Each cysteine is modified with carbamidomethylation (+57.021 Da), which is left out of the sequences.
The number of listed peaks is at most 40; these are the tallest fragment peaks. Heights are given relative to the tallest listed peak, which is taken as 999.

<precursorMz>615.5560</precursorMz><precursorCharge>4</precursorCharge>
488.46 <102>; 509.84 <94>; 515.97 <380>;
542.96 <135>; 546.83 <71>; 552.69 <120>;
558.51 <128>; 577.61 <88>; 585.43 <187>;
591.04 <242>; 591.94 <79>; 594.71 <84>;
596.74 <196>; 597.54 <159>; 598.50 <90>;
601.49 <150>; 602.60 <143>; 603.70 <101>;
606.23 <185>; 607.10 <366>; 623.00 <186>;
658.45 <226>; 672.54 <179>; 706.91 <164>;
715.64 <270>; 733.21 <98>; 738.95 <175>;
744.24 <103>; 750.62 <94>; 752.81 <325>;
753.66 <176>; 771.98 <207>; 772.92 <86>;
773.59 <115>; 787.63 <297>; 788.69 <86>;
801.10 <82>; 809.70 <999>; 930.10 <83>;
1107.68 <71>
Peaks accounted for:
  488.46 y4
  515.97 b13^3 or y9^2
  542.96 b9^2
  601.49 y5
  623.00 b10^2
  672.54 y6
  715.64 b12^2
  787.63 y7
  788.69 y7 iso1
  809.70 y14-H2O^2
  930.10 b16^2
Best hit: KVLECHGFLCANDQDALELVK, 99%
Elemental formula: C106H171N29O34S2; Theoretical neutral mass: 2458.1985 Da; Precursor error: -1.5 ppm; Matched intensity: 40%; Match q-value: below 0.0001; Protein match: PID domain-containing protein (CGI_10013933, K1PQ52); Measured neutral mass: 2458.195 Da; Order not fixed by the main ion series: K1-L9, A11-N12, D13-Q14, E18-K21

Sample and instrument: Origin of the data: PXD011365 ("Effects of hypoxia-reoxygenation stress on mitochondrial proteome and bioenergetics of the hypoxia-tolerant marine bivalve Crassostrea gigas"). Sampled organism(s): Magallana gigas. Conditions of this sample: material: gill mitochondria; extract: phosphoprotein-enriched mitochondrial proteins. Proteins were digested with trypsin. Fragment m/z values are accurate only to about 0.5.